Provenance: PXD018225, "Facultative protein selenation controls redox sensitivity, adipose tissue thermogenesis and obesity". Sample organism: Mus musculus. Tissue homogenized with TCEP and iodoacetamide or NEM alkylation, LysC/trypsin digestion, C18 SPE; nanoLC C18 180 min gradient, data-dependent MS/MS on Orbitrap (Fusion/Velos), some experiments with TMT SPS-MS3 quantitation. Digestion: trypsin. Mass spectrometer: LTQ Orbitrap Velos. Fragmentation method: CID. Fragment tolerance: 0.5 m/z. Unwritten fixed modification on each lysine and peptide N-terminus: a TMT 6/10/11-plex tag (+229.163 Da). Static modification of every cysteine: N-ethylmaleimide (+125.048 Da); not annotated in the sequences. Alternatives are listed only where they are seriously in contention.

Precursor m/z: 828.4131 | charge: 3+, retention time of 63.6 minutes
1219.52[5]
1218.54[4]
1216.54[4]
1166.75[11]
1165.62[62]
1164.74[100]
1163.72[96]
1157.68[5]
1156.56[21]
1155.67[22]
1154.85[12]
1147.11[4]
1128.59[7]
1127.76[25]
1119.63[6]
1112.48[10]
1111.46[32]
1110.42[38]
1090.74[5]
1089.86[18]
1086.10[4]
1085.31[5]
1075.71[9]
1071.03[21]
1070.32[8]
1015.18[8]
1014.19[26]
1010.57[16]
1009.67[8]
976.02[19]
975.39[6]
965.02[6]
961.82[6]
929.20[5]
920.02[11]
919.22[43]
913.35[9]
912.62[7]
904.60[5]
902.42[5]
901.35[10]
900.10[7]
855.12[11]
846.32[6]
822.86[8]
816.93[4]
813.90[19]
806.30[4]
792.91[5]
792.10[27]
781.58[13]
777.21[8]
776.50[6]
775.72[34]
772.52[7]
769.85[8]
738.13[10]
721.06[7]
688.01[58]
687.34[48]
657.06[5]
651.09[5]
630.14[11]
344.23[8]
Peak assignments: b1 = 344.23, b6^2 or y4-NH3 = 630.14, b7^2 = 687.34, b8^2 = 738.13, b9^2 = 781.58, y10^2 = 792.10, b10^2 = 855.12, y12^2 = 900.10, b5 = 901.35, b5 M+1 = 902.42, b11^2 = 919.22, y7 = 1009.67, y13^2 = 1014.19, b13^2 = 1089.86, y8 = 1110.42, y8 M+1 = 1111.46
Rank 1: NICSEKDTSFQICMR (almost certain, 99%)
Intensity explained: 30%
Protein: ELMO domain-containing protein 2 (Elmod2, Q8BGF6)
Neutral mass: 2482.217 Da
Order not shown by the fragments: S4-E5, K6-D7, I12-C13, M14-R15